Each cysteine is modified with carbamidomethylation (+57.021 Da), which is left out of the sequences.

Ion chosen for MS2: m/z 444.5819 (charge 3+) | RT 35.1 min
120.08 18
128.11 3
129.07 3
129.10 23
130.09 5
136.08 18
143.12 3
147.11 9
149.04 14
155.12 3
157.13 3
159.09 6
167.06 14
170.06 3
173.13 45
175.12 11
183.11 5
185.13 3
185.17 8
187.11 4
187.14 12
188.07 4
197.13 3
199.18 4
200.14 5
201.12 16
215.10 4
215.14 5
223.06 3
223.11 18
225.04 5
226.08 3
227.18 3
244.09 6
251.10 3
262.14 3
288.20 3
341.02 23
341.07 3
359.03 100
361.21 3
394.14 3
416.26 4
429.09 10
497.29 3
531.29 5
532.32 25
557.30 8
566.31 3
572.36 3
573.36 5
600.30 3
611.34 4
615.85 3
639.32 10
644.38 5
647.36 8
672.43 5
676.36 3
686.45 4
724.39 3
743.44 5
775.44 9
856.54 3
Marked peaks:
mz,ion
120.08,imm F
173.13,a2+
175.12,y1+
183.11,b2-H2O+
201.12,b2+
532.32,y4+
557.30,y9-H2O++
566.31,y9++
615.85,y10++
647.36,y5+
775.44,y6+
Assignment: TVENIKDPLFR
Reliability: 99%
Modified residues: none
Monoisotopic mass: 1330.7245 Da
Intensity explained: 27%
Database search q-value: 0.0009
Order not shown by the fragments: E3-I5, P8-F10

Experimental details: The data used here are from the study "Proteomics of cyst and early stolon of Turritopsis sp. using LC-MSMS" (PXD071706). Conditions of this sample: organism: Turritopsis sp; material: early stolon; treatment: mechanical injury. Protease for the digest: trypsin. MS2 spectra: HCD, acquired on LTQ Orbitrap.